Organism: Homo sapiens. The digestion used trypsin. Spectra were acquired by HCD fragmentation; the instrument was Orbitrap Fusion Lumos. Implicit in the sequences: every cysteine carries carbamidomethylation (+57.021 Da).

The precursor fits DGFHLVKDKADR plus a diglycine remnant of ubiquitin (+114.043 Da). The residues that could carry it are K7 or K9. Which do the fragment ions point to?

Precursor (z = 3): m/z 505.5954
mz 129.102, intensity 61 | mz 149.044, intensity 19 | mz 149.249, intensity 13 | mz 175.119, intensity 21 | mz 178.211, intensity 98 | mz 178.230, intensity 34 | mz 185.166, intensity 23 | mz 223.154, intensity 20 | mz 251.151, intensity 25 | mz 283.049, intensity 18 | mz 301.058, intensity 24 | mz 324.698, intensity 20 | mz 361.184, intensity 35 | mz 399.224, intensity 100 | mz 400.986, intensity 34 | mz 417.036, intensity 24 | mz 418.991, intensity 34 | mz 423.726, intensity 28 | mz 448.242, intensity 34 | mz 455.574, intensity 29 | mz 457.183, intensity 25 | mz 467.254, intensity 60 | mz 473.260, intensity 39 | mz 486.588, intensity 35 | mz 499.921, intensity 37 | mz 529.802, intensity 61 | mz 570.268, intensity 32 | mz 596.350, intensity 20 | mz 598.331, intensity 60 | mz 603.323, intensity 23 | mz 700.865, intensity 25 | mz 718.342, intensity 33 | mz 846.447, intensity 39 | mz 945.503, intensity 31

Site = K9; peptide = DGFHLVKDK(+114.04)ADR. For b7^2 at 399.224, y4 at 603.323 and y5 at 718.342, K9 gives a match and placement on K7 gives none.

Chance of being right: 0.98
Fragment annotation: 175.12 is y1; 223.15 is internal HL-28; 251.15 is internal HL; 361.18 is y3; 399.22 is b7^2; 423.73 is y6^2; 457.18 is b4; 467.25 is y11^3; 473.26 is y7^2; 499.92 is prec-17^3; 529.80 is y8^2; 570.27 is b5; 598.33 is y9^2; 603.32 is y4; 718.34 is y5; 846.45 is y6; 945.50 is y7